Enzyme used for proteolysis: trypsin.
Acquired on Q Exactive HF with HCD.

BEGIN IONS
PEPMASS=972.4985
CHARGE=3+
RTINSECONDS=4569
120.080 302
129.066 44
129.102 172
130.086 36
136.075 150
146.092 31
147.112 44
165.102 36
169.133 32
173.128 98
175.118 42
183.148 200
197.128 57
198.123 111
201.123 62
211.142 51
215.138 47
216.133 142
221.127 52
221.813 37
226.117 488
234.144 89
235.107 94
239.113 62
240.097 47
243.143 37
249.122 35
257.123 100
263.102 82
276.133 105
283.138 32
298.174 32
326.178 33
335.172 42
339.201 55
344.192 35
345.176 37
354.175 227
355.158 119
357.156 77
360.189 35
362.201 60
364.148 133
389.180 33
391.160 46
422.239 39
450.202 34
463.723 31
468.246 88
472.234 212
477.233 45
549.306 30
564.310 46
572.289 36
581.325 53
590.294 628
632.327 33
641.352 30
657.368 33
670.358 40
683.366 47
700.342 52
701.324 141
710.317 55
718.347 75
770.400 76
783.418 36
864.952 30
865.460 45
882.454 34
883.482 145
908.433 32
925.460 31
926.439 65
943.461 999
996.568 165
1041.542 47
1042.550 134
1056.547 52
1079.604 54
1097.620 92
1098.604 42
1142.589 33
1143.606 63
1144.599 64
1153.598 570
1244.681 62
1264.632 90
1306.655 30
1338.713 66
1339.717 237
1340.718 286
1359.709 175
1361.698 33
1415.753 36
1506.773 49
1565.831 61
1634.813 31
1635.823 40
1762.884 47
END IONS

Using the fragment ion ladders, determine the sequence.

Precursor record: m/z 972.4985 | charge 3+ | neutral mass 2914.474 Da.

The y ladder begins at 19.018 (water plus a proton) and is read from the C-terminus:
y1 147.112: +128.094 = K
y2 234.144: +87.032 = S
y3 362.201: +128.057 = Q
y5 590.294: +228.093 = a mass that would fit D + L/I, or E + V, or M + P, or N + N
y6 718.347: +128.053 = Q
y8 943.461: +225.114 = a mass that would fit P + Q
y9 1056.547: +113.086 = L/I
y10 1153.598: +97.051 = P
Last y -> MH+ (whole peptide): 1761.88 = a gap (residues unknown)

b fragments, read from the N-terminus, starting with one proton (1.007):
b2 201.123: +200.116 = a mass that would fit L/I + S, or T + V
b 641.352: +440.229 = a gap (residues unknown)
b 770.400: +129.048 = E
b 883.482: +113.082 = L/I
b 996.568: +113.086 = L/I
b 1097.620: +101.052 = T
b 1244.681: +147.061 = F
b 1359.709: +115.028 = D
b 1506.773: +147.064 = F
b 1762.884: +256.111 = tentatively Q + Q

Together the steps give (200.116 Da)(440.229 Da)ELLTFDF(256.111 Da)PL(225.114 Da)Q(228.093 Da)QSK, with each open stretch written as its mass. I and L are not distinguished.

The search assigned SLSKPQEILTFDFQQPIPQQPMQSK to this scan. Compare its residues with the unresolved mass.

The gap of 200.116 is SL, calculated 200.116.
The gap of 440.229 is SKPQ, calculated 440.238.
The gap of 256.111 is QQ, calculated 256.117.
The gap of 225.114 is PQ, calculated 225.111.
The gap of 228.093 is PM, calculated 228.093.
Total: 2914.490 Da calculated, 2914.474 Da from the precursor.

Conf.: 99%
Fragment annotation:
y8	943.461
y5	590.294
y10	1153.598
internal-PQ	226.117
immonium F	120.080
internal-QQP	354.175
y8²⁺	472.234
internal-PI-CO	183.148
b12	1359.709
y1-H2O	129.102
b9	996.568
b8	883.482
y2-H2O	216.133
y6-NH3	701.324
internal-TFD	364.148
internal-PQE	355.158
internal-PQ-CO	198.123
internal-FQ	276.133
internal-QQ	257.123
a2	173.128
internal-FD-CO	235.107
b10	1097.620
y11-NH3	1264.632
y2	234.144
internal-PQEI	468.246
internal-FD	263.102
internal-QPM	357.156
b7	770.400
y6	718.347
y8-NH3	926.439
b2	201.123
b11	1244.681
y3	362.201
internal-LT-H2O	197.128
internal-QPI	339.201
b10-H2O	1079.604
internal-PQEIL	581.325
y9	1056.547
y6-H2O	700.342
internal-TF-CO	221.127
internal-PI	211.142
b13	1506.773
b15	1762.884
internal-LT	215.138
internal-DFQ	391.160
internal-PIPQQ	564.310
internal-LTFD	477.233
y1	147.112
y3-NH3	345.176
y5-H2O	572.289
y1-NH3	130.086
y3-H2O	344.192
internal-TF	249.122
y11-H2O²⁺	632.327
y8-H2O	925.460
y8-NH3²⁺	463.723
b6	641.352
b10²⁺	549.306